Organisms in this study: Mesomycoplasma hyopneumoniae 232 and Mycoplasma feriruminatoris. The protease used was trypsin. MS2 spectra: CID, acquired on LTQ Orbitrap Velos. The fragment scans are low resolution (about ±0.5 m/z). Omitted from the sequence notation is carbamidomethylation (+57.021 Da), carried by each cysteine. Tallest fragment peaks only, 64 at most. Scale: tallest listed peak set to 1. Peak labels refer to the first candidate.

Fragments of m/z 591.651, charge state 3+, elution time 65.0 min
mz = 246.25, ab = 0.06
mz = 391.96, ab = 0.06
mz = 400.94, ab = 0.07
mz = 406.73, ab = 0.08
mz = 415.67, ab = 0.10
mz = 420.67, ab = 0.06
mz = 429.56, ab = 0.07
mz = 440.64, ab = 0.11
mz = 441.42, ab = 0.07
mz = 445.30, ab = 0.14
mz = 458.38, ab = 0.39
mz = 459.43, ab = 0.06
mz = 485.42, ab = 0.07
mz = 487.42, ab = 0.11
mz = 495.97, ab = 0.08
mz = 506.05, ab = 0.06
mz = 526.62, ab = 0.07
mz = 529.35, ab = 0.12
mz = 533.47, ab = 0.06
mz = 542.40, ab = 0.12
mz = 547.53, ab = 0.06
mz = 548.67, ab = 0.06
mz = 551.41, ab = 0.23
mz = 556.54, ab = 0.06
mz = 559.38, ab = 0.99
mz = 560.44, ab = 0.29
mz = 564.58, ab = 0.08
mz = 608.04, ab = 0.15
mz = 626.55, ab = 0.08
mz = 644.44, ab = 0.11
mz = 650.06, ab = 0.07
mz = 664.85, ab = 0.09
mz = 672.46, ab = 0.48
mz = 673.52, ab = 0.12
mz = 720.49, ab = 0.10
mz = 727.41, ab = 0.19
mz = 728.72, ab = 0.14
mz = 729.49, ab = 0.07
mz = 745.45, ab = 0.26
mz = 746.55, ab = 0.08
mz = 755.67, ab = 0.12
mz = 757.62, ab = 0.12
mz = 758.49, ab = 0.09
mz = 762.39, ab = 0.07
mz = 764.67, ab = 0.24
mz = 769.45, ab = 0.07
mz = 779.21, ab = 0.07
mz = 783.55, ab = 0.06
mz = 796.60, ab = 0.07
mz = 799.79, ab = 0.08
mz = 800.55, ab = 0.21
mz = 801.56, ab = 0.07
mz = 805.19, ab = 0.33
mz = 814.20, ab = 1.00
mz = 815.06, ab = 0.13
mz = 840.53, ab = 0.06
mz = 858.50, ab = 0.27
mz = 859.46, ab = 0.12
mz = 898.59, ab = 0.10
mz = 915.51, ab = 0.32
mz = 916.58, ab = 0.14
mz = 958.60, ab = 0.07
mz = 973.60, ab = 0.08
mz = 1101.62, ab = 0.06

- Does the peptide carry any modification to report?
  Modifications to report: none.

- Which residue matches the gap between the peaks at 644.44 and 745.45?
  Difference 101.01, in line with threonine (T) (residue mass 101.05).

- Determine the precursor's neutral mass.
  Subtract 1.00728 from the m/z and multiply the result by 3: 1771.931 Da.

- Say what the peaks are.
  {"y2 +VK": 246.25, "y4 +QA": 445.30, "y5 +N": 559.38, "y6 +L": 672.46, "y7 +Q": 800.55, "y7++": 400.94, "y8 +D": 915.51, "b5": 529.35, "b6 +D": 644.44, "b7 +T": 745.45, "b8 +I": 858.50, "b9 +D": 973.60, "b9++": 487.42, "b10 +Q": 1101.62, "b10++": 551.41, "b11++ +L": 608.04, "b12++ +N": 664.85, "b13++ +Q": 728.72, "b14++ +A": 764.67, "b15++ +V": 814.20, "y7-NH3": 783.55, "b7-H2O": 727.41, "b8-H2O": 840.53, "b14-H2O++": 755.67, "b15-H2O++": 805.19, "y8++ or b4": 458.38, "y5-NH3 or b10-H2O++": 542.40, "y5 isotope": 560.44, "y6 isotope": 673.52, "b7 isotope": 746.55, "y7 isotope": 801.56, "b8 isotope": 859.46, "y8 isotope": 916.58}

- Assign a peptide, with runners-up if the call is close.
  SKLEADTIDQLNQAVK
P(correct): 0.99